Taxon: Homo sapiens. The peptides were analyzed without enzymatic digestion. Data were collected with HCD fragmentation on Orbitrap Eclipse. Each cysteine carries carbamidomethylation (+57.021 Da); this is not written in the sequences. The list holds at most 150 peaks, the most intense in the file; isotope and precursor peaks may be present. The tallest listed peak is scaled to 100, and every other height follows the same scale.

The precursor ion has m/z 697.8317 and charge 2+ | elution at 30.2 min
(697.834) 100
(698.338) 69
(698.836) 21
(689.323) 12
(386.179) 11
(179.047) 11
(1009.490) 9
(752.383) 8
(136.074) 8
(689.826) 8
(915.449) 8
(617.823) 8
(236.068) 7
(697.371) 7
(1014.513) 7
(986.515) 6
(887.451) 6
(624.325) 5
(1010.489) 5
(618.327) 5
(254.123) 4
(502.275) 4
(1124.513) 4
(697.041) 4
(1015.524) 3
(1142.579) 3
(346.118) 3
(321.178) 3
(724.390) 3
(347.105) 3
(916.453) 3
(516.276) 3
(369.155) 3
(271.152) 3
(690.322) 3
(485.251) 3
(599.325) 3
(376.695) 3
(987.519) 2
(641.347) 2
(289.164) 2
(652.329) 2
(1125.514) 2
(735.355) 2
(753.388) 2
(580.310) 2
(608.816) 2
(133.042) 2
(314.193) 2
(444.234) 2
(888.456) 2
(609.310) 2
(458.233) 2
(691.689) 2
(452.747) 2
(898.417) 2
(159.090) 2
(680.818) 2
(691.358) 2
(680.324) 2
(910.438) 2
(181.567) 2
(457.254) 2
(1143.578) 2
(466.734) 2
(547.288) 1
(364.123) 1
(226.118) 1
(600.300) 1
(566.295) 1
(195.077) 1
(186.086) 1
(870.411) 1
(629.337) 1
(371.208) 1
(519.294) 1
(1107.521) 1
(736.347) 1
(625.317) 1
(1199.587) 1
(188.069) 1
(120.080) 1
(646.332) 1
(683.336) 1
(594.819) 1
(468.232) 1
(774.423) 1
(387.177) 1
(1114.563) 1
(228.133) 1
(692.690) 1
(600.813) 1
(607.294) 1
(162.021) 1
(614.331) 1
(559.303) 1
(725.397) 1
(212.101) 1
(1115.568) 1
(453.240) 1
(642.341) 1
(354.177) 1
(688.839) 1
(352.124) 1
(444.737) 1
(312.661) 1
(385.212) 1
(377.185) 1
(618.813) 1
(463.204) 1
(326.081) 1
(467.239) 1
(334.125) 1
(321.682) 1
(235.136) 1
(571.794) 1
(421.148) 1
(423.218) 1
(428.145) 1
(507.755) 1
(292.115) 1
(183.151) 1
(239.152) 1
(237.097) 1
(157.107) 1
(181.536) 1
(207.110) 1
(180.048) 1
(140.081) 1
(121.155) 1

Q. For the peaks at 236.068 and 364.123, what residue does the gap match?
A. Between the peaks lies a gap of 128.055, matching glutamine (Q), for which the residue mass is 128.059.

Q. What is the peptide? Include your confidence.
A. {"NRDVRQYVQGC": "99%"}

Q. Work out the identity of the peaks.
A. 133.042 imm. C(cam), 136.074 imm. Y, 179.047 y1, 186.086 int QG, 228.133 int VQ, 236.068 y2, 254.123 b2-17, 271.152 b2, 312.661 b5-17(2+), 321.178 b5(2+), 321.682 b5(2+) iso1, 346.118 y3-18, 347.105 y3-17, 364.123 y3, 369.155 b3-17, 376.695 b6-17(2+), 385.212 b6(2+), 386.179 b3, 457.254 a4, 458.233 b7-17(2+), 463.204 y4, 466.734 b7(2+), 467.239 b7(2+) iso1, 485.251 b4, 507.755 b8-17(2+), 516.276 b8(2+), 571.794 b9-17(2+), 580.310 b9(2+), 600.300 b10-17(2+), 608.816 b10(2+), 624.325 b5-17, 641.347 b5, 688.839 precursor-18(2+), 689.323 precursor-17(2+), 689.826 precursor-17(2+) iso1, 690.322 precursor-17(2+) iso2, 697.834 precursor(2+), 698.338 precursor(2+) iso1, 698.836 precursor(2+) iso2, 752.383 b6-17, 753.388 b6-17 iso1, 910.438 y7, 915.449 b7-17, 916.453 b7-17 iso1, 1009.490 y8, 1010.489 y8 iso1, 1014.513 b8-17, 1015.524 b8-17 iso1, 1124.513 y9, 1125.514 y9 iso1, 1142.579 b9-17, 1143.578 b9-17 iso1, 1199.587 b10-17